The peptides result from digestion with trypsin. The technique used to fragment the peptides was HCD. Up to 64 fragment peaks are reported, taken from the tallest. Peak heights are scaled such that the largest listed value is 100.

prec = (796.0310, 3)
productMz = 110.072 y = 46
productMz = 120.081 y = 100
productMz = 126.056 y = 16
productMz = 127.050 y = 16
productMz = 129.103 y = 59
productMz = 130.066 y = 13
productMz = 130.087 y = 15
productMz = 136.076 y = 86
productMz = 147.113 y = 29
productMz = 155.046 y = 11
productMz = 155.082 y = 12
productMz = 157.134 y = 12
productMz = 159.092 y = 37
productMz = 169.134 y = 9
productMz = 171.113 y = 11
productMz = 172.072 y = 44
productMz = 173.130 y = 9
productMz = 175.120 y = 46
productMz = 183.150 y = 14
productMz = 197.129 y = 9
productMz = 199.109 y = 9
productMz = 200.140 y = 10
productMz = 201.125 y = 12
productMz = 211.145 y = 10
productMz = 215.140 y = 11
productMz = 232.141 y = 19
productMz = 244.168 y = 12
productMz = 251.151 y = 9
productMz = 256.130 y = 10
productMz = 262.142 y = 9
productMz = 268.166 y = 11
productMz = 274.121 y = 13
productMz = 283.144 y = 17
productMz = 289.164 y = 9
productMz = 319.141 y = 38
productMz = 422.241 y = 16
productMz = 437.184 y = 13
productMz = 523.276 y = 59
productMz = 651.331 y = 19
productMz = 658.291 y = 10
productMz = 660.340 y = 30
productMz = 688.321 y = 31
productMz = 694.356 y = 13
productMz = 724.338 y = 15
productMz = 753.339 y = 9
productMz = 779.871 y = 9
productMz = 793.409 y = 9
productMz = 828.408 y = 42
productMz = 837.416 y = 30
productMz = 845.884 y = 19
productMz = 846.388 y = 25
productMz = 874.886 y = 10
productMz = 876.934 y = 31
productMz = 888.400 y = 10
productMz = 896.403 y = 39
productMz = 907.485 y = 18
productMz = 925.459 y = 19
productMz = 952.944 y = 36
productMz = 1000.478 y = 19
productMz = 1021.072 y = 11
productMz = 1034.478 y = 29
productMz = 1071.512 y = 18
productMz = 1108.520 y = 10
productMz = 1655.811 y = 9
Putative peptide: unknown